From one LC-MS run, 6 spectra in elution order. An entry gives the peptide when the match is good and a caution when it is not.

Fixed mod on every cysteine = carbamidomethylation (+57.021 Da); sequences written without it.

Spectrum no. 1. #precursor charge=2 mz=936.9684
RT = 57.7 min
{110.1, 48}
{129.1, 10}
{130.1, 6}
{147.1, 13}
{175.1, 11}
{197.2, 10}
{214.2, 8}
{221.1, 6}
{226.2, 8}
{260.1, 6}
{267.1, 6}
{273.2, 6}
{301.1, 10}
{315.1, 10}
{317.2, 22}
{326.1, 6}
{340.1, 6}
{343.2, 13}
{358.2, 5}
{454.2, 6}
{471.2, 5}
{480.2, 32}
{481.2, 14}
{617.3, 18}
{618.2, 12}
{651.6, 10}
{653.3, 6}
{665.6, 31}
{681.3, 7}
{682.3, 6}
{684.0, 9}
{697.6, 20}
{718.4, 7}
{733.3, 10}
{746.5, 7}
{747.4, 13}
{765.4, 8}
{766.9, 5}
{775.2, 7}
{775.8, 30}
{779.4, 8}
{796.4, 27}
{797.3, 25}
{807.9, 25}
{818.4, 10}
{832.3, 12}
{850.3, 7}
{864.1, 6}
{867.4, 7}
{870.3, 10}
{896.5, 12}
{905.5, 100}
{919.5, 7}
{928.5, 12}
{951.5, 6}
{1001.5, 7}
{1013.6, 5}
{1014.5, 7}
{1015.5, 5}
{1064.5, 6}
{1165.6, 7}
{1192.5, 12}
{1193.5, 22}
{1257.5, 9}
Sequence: GREPQLDAM(+15.99)LEHYGIK
Confidence: firm, 99%
Monoisotopic mass: 1871.9200 Da; Share of listed intensity explained: 36%; Order taken from the database: G1-R2, P4-L6
Peak annotations:
- imm H, 110.1
- y4, 480.2
- b7, 796.4
- y3, 317.2
- y5, 617.3
- y4 isotope, 481.2
- y1, 147.1
- b3, 343.2
- y10, 1192.5
- b2-NH3, 197.2
- y1-H2O, 129.1
- a3, 315.1
- b7-NH3, 779.4
- b2, 214.2
- b8-NH3, 850.3
- b9, 1014.5
- y6, 746.5
- b6, 681.3
- b8, 867.4
- y2, 260.1
- b3-NH3, 326.1
- b9 isotope, 1015.5

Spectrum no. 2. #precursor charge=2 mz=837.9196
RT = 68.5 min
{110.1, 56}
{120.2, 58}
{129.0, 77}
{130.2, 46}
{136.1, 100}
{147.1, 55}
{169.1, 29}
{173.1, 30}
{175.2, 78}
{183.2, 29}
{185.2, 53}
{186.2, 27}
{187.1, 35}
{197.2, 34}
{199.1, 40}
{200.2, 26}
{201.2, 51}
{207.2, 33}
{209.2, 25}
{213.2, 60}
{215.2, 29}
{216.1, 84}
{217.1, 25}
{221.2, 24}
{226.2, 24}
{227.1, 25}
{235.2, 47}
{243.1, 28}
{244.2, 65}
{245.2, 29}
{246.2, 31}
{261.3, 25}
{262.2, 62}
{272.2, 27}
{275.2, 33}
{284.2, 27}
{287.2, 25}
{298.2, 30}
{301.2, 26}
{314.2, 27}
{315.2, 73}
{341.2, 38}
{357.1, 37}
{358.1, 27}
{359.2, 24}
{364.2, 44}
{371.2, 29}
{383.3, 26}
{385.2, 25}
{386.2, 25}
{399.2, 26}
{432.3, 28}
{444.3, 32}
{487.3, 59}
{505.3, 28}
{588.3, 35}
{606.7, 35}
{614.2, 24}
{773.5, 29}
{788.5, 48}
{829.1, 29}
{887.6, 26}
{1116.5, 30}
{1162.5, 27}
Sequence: SQVIMDVENHLYAR
Confidence: tentative, 55%
Alternative assignments: SQVIMDVENHIYAR - speculative, 30%
The sequence fits with Ile and with Leu.
Peak annotations, assuming the first:
- imm Y, 136.1
- b2, 216.1
- y1, 175.2
- b3, 315.2
- imm H, 110.1
- b2-NH3, 199.1
- y2, 246.2
- b3-NH3, 298.2
- y9, 1116.5
- y6 or b7, 773.5
- parent-H2O++, 829.1
- y4-NH3, 505.3
- a3, 287.2

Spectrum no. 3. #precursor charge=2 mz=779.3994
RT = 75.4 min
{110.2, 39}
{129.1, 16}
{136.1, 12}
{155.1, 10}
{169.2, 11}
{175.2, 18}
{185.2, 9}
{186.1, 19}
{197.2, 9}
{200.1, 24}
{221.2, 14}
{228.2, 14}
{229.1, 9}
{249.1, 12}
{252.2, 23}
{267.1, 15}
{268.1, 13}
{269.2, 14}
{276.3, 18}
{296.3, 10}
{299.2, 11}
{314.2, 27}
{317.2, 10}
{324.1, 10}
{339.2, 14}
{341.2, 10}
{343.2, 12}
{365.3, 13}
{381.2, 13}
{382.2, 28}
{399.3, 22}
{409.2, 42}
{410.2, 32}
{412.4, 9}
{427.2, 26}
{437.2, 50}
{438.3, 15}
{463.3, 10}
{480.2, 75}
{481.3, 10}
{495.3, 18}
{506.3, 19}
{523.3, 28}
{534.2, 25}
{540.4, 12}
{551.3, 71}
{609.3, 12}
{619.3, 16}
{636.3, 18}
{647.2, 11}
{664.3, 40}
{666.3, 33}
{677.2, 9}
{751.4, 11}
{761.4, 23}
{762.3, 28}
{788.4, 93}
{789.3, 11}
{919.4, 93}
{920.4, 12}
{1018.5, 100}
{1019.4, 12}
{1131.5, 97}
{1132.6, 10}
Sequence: GAANILVMPNMEAAR
Confidence: firm, 99%
Monoisotopic mass: 1556.7803 Da; Share of listed intensity explained: 44%; Order taken from the database: G1-A2, P9-E12
Peak annotations:
- y9, 1018.5
- y10, 1131.5
- y8, 919.4
- y7, 788.4
- b5-H2O, 409.2
- b6-NH3, 523.3
- b4, 314.2
- b5, 427.2
- b3, 200.1
- a5, 399.3
- y1, 175.2
- b2, 129.1
- y2-H2O, 228.2
- b6, 540.4
- y9 isotope, 1019.4
- y8 isotope, 920.4
- y7 isotope, 789.3
- y3-H2O, 299.2
- y3, 317.2
- y10 isotope, 1132.6

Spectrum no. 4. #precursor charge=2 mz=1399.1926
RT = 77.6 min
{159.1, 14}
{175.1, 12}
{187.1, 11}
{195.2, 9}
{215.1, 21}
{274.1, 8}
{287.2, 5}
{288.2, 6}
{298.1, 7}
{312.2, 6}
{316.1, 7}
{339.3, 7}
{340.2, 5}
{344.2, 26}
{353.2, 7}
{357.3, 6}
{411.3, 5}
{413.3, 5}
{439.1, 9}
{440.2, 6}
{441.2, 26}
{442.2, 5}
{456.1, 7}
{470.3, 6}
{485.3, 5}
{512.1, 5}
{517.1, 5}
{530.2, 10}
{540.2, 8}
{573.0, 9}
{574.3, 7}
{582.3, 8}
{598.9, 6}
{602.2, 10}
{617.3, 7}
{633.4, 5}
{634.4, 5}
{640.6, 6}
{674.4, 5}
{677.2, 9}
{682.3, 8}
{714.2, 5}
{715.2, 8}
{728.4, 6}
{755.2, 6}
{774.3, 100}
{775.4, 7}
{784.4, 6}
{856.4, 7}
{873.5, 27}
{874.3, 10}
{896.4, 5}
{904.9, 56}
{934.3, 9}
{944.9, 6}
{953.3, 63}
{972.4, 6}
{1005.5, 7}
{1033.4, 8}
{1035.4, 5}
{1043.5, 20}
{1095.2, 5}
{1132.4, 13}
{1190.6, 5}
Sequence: TLEWSTSSPPPFYNFAVVPHVHER
Confidence: firm, 99%
Monoisotopic mass: 2796.3660 Da; Share of listed intensity explained: 61%; Order taken from the database: T1-L2, T6-S8, P10-N14, H22-E23
Peak annotations:
- y6, 774.3
- y16++, 953.3
- y15++, 904.9
- y7, 873.5
- b3, 344.2
- y3, 441.2
- b2, 215.1
- y9, 1043.5
- imm W, 159.1
- y1, 175.1
- a2, 187.1
- b4, 530.2
- y5, 677.2
- y4, 540.2
- b5, 617.3
- a3, 316.1
- y6 isotope, 775.4
- y8, 972.4
- b4-H2O, 512.1
- y10, 1190.6
- y3 isotope, 442.2

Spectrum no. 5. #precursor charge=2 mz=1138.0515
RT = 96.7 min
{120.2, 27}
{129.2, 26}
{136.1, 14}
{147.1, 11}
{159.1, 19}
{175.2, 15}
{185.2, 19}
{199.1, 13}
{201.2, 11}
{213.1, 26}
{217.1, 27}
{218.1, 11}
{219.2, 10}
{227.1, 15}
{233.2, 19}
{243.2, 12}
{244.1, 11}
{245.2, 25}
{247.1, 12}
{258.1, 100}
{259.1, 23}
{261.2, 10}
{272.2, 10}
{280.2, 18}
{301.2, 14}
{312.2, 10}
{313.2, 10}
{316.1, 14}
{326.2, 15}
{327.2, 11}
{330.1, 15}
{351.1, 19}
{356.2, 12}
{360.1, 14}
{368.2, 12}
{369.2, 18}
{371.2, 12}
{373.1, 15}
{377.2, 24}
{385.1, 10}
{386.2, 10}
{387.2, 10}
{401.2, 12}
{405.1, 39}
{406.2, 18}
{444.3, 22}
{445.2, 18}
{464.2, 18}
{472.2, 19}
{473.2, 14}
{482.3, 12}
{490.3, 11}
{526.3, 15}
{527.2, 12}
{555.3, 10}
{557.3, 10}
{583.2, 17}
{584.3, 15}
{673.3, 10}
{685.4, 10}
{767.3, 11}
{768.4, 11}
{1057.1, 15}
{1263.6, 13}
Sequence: SAVFIPFAGVTQTWDEYTDK
Confidence: good, 90%
Monoisotopic mass: 2274.0845 Da; Share of listed intensity explained: 25%; Order taken from the database: S1-V3, I5-Q12, T13-E16, Y17-D19
Peak annotations:
- b3, 258.1
- b4, 405.1
- imm F, 120.2
- a4, 377.2
- y4, 526.3
- y8, 1057.1
- imm Y, 136.1
- a5, 490.3
- y1, 147.1
- b4-H2O, 387.2

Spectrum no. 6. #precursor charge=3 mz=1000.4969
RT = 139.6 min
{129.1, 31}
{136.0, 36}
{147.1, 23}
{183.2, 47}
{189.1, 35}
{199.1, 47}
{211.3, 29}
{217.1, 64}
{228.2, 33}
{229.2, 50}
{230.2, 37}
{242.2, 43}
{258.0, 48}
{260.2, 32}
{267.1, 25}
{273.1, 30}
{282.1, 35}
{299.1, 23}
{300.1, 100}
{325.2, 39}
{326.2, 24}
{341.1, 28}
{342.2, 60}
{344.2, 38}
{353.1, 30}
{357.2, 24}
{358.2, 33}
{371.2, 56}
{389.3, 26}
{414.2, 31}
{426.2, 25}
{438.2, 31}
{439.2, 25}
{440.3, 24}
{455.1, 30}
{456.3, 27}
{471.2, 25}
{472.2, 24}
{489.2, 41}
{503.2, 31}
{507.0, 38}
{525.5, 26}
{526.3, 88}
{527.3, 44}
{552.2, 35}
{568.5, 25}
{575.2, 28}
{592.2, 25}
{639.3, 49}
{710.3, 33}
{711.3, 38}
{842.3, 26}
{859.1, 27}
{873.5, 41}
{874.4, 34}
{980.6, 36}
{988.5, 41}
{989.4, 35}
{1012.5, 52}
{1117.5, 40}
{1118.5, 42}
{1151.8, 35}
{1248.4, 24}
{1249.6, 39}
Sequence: DTTNGPINNILQEIDLMEDYALHELK
Confidence: firm, 99%
Monoisotopic mass: 2998.4594 Da; Share of listed intensity explained: 34%; Species: Salmonella phage; Order taken from the database: D1-T2, T3-G5, P6-I10, L11-L16
Peak annotations:
- b3-H2O, 300.1
- y4, 526.3
- b2, 217.1
- y5, 639.3
- y2-H2O, 242.2
- y8, 988.5
- y7, 873.5
- b5, 489.2
- y9, 1117.5
- imm Y, 136.0
- y16++, 980.6
- a2, 189.1
- y6, 710.3
- y2, 260.2
- b4-H2O, 414.2
- y3, 389.3
- b5-H2O, 471.2
- y10, 1248.4
- y1, 147.1

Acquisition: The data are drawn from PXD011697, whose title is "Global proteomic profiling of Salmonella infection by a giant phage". The sample was prepared from Salmonella phage SPN3US. The sample: material: cells; medium: M9CA medium with glucose. Enzyme: trypsin. Measurements were performed with Orbitrap Fusion Lumos as the instrument. Expect fragment mass errors of up to 0.5 m/z.